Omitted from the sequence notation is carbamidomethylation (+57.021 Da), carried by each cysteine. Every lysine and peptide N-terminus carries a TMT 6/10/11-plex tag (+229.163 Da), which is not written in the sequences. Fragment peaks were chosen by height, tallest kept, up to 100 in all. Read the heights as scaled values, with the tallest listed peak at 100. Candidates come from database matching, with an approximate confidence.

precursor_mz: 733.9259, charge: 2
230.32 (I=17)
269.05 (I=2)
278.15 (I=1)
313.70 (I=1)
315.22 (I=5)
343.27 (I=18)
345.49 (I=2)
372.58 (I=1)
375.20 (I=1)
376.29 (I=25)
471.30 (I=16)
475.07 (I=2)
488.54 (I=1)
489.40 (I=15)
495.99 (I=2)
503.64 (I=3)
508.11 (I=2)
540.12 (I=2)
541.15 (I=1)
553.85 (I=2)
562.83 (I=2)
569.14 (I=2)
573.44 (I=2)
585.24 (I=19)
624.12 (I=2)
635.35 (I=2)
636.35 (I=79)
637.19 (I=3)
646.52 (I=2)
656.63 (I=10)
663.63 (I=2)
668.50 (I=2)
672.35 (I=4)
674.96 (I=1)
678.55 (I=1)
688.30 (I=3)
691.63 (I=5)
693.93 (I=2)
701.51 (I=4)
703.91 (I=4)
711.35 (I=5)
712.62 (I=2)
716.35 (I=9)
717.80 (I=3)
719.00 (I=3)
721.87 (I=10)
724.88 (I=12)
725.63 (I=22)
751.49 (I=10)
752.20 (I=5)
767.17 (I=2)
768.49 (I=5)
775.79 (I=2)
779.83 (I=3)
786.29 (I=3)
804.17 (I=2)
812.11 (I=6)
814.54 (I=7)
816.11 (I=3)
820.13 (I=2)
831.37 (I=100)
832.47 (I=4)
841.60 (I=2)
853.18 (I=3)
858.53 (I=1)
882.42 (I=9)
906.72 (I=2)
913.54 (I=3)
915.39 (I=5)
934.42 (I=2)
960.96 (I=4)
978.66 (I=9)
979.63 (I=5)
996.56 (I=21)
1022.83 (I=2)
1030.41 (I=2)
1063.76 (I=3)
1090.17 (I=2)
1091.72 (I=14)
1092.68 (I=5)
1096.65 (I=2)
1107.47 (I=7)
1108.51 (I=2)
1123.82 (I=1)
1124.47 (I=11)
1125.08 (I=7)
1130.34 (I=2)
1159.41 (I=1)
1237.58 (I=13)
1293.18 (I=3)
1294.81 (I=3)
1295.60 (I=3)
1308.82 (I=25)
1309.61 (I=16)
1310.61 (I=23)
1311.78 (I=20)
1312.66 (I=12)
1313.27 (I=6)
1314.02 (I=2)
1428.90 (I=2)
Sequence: LQNMDFLK, almost certain, 99%
Mods: only the fixed ones
Elemental formula: C61[13C]8H113N13[15N]2O17S
Calculated monoisotopic mass: 1465.8369 Da
Matched intensity: 53%
Bonds covered: 7 of 7
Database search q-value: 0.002
Protein match: HAUS augmin-like complex subunit 1 (Haus1, Q8BHX1)
Position in protein: 179-186
Organism: Mus musculus
Measured neutral mass: 1465.837 Da
Stretches of unproven order: none
Annotation: 315.22 [a1] | 343.27 [b1] | 376.29 [y1] | 471.30 [b2] | 489.40 [y2] | 562.83 [y7²⁺] | 585.24 [b3] | 636.35 [y3] | 637.19 [y3 iso1] | 716.35 [b4] | 724.88 [parent-H2O²⁺] | 751.49 [y4] | 814.54 [b5-NH3] | 831.37 [b5] | 832.47 [b5 iso1] | 882.42 [y5] | 978.66 [b6 or y6-H2O] | 996.56 [y6] | 1091.72 [b7] | 1092.68 [b7 iso1] | 1124.47 [y7]

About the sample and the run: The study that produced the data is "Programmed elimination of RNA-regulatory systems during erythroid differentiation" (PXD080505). Species in the dataset: Homo sapiens and Mus musculus. Sorted reticulocytes lysed in urea, reduced/alkylated, chloroform-methanol precipitated, Trypsin/LysC digested, TMT labeled, pooled, basic pH reversed-phase fractionated (12 fractions), nanoLC on Accucore C18, Orbitrap Lumos/Ascend with FAIMS in SPS-MS3 mode. Sample details: material: sorted blood reticulocytes; method: TMT multiplexed, SPS-MS3 with FAIMS; fraction: BPRP fraction 03. Peptides were generated by digestion with trypsin. Spectra were acquired by CID fragmentation. Low-resolution MS/MS; allow 0.5 m/z on fragment masses.